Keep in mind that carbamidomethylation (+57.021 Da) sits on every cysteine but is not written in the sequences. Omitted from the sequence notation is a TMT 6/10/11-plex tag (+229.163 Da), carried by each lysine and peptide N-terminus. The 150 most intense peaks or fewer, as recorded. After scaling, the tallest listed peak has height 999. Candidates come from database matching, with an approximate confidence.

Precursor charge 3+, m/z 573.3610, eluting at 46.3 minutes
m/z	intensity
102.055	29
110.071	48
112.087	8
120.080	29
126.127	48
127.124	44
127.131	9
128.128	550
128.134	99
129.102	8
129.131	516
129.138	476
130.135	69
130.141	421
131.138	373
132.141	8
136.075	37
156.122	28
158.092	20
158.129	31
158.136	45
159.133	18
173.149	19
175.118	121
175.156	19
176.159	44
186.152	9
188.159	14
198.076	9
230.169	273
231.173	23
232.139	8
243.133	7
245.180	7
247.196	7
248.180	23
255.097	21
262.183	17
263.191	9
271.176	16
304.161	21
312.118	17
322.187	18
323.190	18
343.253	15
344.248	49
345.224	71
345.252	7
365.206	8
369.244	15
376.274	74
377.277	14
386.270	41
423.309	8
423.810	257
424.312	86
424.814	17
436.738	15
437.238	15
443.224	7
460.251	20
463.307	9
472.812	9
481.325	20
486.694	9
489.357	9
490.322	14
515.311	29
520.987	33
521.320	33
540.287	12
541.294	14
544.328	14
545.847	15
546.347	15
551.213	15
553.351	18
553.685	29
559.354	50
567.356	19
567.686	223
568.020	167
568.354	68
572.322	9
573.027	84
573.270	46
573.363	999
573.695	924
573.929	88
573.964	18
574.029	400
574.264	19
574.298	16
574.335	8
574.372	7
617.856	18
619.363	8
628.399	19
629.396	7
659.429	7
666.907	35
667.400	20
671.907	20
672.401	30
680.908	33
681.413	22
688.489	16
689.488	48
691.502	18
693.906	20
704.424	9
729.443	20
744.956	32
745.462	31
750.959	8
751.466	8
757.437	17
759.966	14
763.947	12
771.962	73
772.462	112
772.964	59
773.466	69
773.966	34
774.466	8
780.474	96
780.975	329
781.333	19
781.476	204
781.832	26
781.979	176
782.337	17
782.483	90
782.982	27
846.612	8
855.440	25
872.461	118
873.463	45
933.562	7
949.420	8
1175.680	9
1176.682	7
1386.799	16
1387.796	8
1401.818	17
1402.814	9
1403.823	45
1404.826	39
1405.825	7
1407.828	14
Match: REIEDKLK [probable]; alternatively RLEEDLKK [unlikely]
Another sequence also explains some of the peaks.
Modified residues: only the fixed ones | Calculated mass: 1717.0707 Da | Precursor error: -5.5 ppm | Bonds covered: 7 of 7 | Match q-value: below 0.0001 | Neutral mass: 1717.061 Da
Annotation (top candidate): 376.274 is y1 | 489.357 is y2 | 245.180 is y2 2+ | 846.612 is y3 | 423.810 is y3 2+ | 481.325 is y4 2+ | 545.847 is y5 2+ | 666.907 is y7 2+ | 386.270 is b1 | 515.311 is b2 | 628.399 is b3 | 757.437 is b4 | 872.461 is b5 | 436.738 is b5 2+ | 671.907 is b7 2+ | 472.812 is y4-NH3 2+ | 855.440 is b5-NH3 | 729.443 is a4 | 567.356 is parent-H2O 3+ | 567.686 is parent-NH3 3+ | 573.363 is parent 3+ | 102.055 is Imm-E | 112.087 is Imm-R-NH3 | 230.169 is cleaved tag | 126.127 is tag reporter | 127.124 is tag reporter | 127.131 is tag reporter | 128.128 is tag reporter | 128.134 is tag reporter | 129.131 is tag reporter | 129.138 is tag reporter | 130.135 is tag reporter | 130.141 is tag reporter | 131.138 is tag reporter | 132.141 is tag reporter isotope | 231.173 is cleaved tag isotope | 377.277 is y1 isotope | 424.312 is y3 2+ isotope | 424.814 is y3 2+ 2nd isotope | 437.238 is b5 2+ isotope | 546.347 is y5 2+ isotope | 568.020 is parent-NH3 3+ isotope | 568.354 is parent-NH3 3+ 2nd isotope | 573.695 is parent 3+ isotope | 574.029 is parent 3+ 2nd isotope | 873.463 is b5 isotope

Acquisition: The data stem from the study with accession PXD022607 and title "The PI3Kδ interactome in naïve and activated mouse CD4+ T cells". Sample: Mus musculus. The sample: material: CD4+ T cell blasts; extract: streptavidin affinity purification; mixed: p110δ-AviTag vs control pull-down, unstimulated vs TCR-stimulated. Proteins were subjected to digestion with trypsin. Tandem mass spectra were obtained on Q Exactive Plus by means of HCD fragmentation.